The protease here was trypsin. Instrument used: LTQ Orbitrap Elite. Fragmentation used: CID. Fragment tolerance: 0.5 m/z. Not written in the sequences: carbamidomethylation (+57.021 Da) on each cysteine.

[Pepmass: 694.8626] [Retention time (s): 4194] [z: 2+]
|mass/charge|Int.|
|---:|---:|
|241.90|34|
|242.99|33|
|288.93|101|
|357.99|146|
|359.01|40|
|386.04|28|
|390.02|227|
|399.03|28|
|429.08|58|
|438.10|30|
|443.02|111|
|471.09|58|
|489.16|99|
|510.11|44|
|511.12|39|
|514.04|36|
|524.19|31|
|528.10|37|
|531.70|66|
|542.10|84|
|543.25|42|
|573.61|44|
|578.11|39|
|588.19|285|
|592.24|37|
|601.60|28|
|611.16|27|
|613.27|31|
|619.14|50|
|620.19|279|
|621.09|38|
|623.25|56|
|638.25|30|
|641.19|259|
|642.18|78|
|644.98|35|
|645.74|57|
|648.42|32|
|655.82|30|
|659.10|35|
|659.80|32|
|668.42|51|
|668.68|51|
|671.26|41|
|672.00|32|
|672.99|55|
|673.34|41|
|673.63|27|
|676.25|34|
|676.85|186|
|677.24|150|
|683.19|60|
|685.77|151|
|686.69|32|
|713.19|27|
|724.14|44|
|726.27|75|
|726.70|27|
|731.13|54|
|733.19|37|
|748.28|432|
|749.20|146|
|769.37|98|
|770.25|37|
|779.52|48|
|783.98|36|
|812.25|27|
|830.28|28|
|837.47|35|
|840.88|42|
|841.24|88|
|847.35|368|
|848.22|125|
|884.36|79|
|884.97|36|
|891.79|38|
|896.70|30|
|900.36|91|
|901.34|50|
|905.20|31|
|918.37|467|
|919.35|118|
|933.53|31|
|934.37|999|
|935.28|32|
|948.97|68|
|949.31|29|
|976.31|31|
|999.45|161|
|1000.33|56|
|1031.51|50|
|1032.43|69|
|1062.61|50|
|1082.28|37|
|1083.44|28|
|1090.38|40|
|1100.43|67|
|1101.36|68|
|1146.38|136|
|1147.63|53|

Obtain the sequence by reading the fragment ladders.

The precursor sits at m/z 694.8626 with charge 2+, so the neutral mass is 1387.711 Da.

y ions read from the C-terminal end; the starting point is water plus a proton (19.018):
y ion 288.93: +269.91 = tentatively N + R, order unknown
y ion 390.02: +101.09 = T
y ion 489.16: +99.14 = V
y ion 620.19: +131.03 = M
y ion 748.28: +128.09 = K/Q
y ion 847.35: +99.07 = V
y ion 918.37: +71.02 = A
y ion 1031.51: +113.14 = L/I
y ion 1146.38: +114.87 = D
What is left from the last y ion to MH+: 242.34 = tentatively E + L/I, or K/Q + N, order unknown

Reading from the N-terminal end, the b series starts at a proton (1.007):
b ion 357.99: +356.98 = a gap that this step does not resolve
b ion 471.09: +113.10 = L/I
b ion 542.10: +71.01 = A
b ion 641.19: +99.09 = V
b ion 769.37: +128.18 = K/Q
b ion 900.36: +130.99 = M
b ion 999.45: +99.09 = V
b ion 1100.43: +100.98 = T
Final b -> MH+ less water: 270.28 = tentatively N + R, order unknown

That gives [gap 242.34]DLAV(K/Q)MVT[gap 269.91]; these steps do not settle the rest. Each L may be isoleucine.

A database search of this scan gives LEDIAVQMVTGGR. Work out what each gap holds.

- LE: calculated 242.127, observed 242.34
- GGR: calculated 270.144, observed 269.91
Its calculated mass is 1387.713 Da, and the precursor gives 1387.711.

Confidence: 99%
Peak assignments:
* 918.37 = y9
* 748.28 = y7
* 847.35 = y8
* 620.19 = y6
* 641.19 = b6
* 390.02 = y4
* 999.45 = b9
* 685.77 = parent-H2O^2
* 749.20 = y7 iso1
* 357.99 = b3
* 1146.38 = y11
* 848.22 = y8 iso1
* 919.35 = y9 iso1
* 288.93 = y3
* 489.16 = y5
* 769.37 = b7
* 900.36 = b8
* 542.10 = b5
* 642.18 = b6 iso1
* 1100.43 = b10
* 471.09 = b4
* 623.25 = b6-H2O
* 1000.33 = b9 iso1
* 1031.51 = y10
* 359.01 = b3 iso1
* 621.09 = y6 iso1
* 770.25 = b7 iso1
* 524.19 = b5-H2O
* 830.28 = y8-NH3